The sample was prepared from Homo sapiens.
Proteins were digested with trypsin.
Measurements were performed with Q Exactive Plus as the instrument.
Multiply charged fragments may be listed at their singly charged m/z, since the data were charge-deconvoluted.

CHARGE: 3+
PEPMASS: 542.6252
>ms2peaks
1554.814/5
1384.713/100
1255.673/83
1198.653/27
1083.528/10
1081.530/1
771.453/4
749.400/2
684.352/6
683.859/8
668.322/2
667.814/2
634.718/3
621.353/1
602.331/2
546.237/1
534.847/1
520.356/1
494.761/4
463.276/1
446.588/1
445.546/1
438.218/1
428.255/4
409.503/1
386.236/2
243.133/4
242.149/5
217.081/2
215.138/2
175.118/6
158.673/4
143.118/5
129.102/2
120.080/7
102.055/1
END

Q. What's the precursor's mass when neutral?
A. Result 1624.854 Da; calc: (m/z − 1.00728) × 3.

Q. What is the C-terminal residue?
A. That is arginine (R).

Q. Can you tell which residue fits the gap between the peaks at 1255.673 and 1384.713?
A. That is a gap of 129.040, so it matches glutamate (E) (residue mass 129.043).

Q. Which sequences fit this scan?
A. AGIEGPLLASDVGRDR
Assignment confidence: 99%

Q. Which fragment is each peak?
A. 102.055 (Imm-E), 175.118 (y1), 242.149 (b3), 243.133 (y4-H2O++), 438.218 (y8++), 494.761 (y9++), 602.331 (y5), 683.859 (y13-H2O++), 684.352 (y13-NH3++), 749.400 (y14++), 1198.653 (y11), 1255.673 (y12), 1384.713 (y13), 1554.814 (y15)